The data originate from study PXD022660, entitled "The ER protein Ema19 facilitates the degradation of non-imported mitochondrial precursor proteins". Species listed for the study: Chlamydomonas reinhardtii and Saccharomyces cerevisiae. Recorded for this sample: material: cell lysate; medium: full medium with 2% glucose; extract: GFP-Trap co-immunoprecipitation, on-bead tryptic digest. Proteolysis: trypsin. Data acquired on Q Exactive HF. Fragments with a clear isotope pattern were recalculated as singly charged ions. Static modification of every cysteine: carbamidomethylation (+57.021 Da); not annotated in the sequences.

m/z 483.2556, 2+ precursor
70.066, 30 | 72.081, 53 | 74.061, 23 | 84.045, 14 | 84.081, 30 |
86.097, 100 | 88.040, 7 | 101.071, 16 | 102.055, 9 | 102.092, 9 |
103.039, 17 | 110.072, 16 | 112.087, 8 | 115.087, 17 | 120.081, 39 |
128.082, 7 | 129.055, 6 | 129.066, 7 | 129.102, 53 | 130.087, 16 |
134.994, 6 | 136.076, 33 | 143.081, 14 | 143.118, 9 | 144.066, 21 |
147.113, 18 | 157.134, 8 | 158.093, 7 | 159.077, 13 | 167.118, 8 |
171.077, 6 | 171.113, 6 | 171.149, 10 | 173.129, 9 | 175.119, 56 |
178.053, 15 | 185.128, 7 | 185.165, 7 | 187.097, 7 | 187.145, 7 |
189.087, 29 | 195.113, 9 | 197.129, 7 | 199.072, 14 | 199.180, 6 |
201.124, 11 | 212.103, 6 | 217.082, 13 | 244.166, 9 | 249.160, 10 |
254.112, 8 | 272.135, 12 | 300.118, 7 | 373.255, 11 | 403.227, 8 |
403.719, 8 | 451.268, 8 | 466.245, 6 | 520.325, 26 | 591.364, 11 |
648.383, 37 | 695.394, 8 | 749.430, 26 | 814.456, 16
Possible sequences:
1. DTTGAFVVR (prob. 99%)
Calculated monoisotopic mass: 964.4978 Da
Matched intensity: 35%
Cleavages seen: 6 of 8
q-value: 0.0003
Measured neutral mass: 964.497 Da
Labelled peaks:
| m/z | ion |
|---|---|
| 175.119 | y1 |
| 373.255 | y3 |
| 520.325 | y4 |
| 591.364 | y5 |
| 648.383 | y6 |
| 749.430 | y7 |
| 217.082 | b2 |
| 158.093 | y1-NH3 |
| 199.072 | b2-H2O |
| 300.118 | b3-H2O |
| 88.040 | a1 |
| 189.087 | a2 |
| 72.081 | imm(V) |
| 74.061 | imm(T) |
| 112.087 | imm(R-NH3) |
| 120.081 | imm(F) |